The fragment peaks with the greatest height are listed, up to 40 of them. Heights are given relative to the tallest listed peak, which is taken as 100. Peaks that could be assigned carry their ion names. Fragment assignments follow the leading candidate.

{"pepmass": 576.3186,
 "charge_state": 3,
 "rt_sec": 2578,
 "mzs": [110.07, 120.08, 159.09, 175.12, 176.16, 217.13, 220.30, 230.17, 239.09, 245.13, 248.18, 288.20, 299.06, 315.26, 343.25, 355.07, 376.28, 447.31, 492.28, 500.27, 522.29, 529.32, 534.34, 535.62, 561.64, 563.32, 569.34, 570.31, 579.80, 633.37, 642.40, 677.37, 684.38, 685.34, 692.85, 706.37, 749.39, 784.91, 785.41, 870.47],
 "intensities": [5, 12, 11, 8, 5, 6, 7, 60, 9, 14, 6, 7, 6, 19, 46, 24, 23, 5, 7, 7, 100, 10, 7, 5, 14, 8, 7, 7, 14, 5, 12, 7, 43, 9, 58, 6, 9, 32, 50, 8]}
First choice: no confident match

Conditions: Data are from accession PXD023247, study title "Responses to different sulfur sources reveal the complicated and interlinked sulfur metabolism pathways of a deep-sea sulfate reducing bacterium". Biological source: Oceanidesulfovibrio marinus. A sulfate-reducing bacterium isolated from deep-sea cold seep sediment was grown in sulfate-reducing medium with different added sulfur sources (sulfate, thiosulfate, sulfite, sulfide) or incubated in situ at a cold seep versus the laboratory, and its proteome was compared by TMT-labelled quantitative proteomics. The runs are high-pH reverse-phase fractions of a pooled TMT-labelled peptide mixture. The sample: run type: fraction series; strain: CS1; material: cells. Protein cleavage by trypsin. Instrument = Q Exactive Plus; fragmentation = HCD.